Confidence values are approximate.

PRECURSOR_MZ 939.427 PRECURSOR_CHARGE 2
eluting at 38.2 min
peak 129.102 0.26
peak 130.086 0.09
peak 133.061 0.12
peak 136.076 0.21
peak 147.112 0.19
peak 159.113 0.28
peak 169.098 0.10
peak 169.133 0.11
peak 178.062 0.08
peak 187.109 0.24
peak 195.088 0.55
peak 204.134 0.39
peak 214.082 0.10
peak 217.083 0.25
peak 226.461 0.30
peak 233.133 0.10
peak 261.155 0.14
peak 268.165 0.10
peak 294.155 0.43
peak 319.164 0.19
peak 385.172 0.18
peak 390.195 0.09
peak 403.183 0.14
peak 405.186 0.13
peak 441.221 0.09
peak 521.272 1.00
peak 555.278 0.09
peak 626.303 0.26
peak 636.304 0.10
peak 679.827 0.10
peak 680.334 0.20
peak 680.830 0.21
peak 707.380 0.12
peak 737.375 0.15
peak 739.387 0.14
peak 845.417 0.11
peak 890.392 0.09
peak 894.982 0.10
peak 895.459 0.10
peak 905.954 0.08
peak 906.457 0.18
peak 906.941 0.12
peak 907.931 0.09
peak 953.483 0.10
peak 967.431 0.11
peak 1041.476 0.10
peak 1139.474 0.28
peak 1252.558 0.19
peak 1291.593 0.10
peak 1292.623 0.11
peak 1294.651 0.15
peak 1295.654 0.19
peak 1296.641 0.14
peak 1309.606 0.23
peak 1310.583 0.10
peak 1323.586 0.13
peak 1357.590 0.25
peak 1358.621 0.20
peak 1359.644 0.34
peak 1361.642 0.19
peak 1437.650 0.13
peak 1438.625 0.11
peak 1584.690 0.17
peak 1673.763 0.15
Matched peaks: 147.112: y1, 204.134: y2, 521.272: y5, 636.304: y6, 967.431: y9, 1139.474: y11, 1252.558: y12, 1323.586: y13, 1437.650: y14, 1584.690: y15, 195.088: b2, 294.155: b3, 441.221: b4, 555.278: b5, 626.303: b6, 739.387: b7, 1357.590: b13, 129.102: y1-H2O, 130.086: y1-NH3, 187.109: y2-NH3, 136.076: immonium Y
Sequences that fit:
1. GHVFNALGDCLDDPGYGK (very strong, 99%)
Chemical formula: C82H120N22O27S
Monoisotopic mass: 1876.8414 Da
Explained intensity: 46%
Bonds covered: 11 of 17
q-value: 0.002
Observed mass: 1876.839 Da
Residues whose order the peaks leave open: G1-H2, G8-D9, C10-D12, P14-Y16

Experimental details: The sample: organism: Mycobacterium smegmatis; material: cell lysate immunoprecipitate; treatment: anti-FLAG pull-down; time: 12 h growth. Digestion enzyme: trypsin. MS/MS on orbitrap, fragmentation by HCD.